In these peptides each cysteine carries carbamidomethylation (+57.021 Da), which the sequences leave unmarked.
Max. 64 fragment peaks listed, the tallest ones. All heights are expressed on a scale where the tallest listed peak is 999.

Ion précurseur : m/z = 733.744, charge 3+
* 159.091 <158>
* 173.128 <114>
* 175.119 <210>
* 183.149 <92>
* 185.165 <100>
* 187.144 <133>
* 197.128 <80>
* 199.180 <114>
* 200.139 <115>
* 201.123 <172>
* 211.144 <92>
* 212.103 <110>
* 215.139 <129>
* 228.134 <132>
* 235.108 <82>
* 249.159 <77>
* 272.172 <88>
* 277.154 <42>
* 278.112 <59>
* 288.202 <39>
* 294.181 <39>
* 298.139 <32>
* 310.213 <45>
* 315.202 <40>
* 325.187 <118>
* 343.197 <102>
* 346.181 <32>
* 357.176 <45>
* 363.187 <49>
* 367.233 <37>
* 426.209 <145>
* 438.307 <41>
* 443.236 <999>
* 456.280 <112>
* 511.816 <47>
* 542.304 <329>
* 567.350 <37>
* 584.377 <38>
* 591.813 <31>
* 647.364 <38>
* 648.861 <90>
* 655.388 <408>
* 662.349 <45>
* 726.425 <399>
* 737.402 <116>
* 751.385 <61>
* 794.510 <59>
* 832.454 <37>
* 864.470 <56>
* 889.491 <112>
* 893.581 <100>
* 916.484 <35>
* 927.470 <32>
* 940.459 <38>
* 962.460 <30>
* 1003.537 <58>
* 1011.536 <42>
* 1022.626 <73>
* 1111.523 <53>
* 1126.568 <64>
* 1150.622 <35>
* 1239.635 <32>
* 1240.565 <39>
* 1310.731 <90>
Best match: AASLLKPLVESSNYALVPGNR
Confidence: 99%
Next best: none
Mods: none
Formula: C98H163N27O30
Share of listed intensity explained: 70%
Backbone bonds with an ion: 14 of 20
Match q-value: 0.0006
Order not fixed by the main ion series: A1-L4, P7-L8, G19-N20
Peak identities:
* 159.091 <158> "?"
* 173.128 <114> "internal-SL-CO"
* 175.119 <210> "y1"
* 183.149 <92> "internal-PL-CO"
* 185.165 <100> "?"
* 187.144 <133> "?"
* 197.128 <80> "internal-VP"
* 199.180 <114> "?"
* 200.139 <115> "?"
* 201.123 <172> "internal-SL"
* 211.144 <92> "internal-PL"
* 212.103 <110> "b3-H2O"
* 215.139 <129> "?"
* 228.134 <132> "?"
* 235.108 <82> "internal-YA"
* 249.159 <77> "?"
* 272.172 <88> "?"
* 277.154 <42> "?"
* 278.112 <59> "internal-NY"
* 288.202 <39> "?"
* 294.181 <39> "?"
* 298.139 <32> "?"
* 310.213 <45> "internal-PLV"
* 315.202 <40> "a4"
* 325.187 <118> "b4-H2O"
* 343.197 <102> "b4"
* 346.181 <32> "y3"
* 357.176 <45> "?"
* 363.187 <49> "?"
* 367.233 <37> "internal-LVPG"
* 426.209 <145> "y4-NH3"
* 438.307 <41> "internal-KPLV"
* 443.236 <999> "y4"
* 456.280 <112> "b5"
* 511.816 <47> "b10(2+)"
* 542.304 <329> "y5"
* 567.350 <37> "b6-NH3"
* 584.377 <38> "b6"
* 591.813 <31> "?"
* 647.364 <38> "?"
* 648.861 <90> "?"
* 655.388 <408> "y6"
* 662.349 <45> "?"
* 726.425 <399> "y7"
* 737.402 <116> "b14(2+)"
* 751.385 <61> "y14-NH3(2+)"
* 794.510 <59> "b8"
* 832.454 <37> "?"
* 864.470 <56> "?"
* 889.491 <112> "y8"
* 893.581 <100> "b9"
* 916.484 <35> "?"
* 927.470 <32> "?"
* 940.459 <38> "?"
* 962.460 <30> "?"
* 1003.537 <58> "y9"
* 1011.536 <42> "?"
* 1022.626 <73> "b10"
* 1111.523 <53> "?"
* 1126.568 <64> "?"
* 1150.622 <35> "?"
* 1239.635 <32> "?"
* 1240.565 <39> "?"
* 1310.731 <90> "b13"

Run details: The sample was digested using trypsin. Recorded on Q Exactive HF.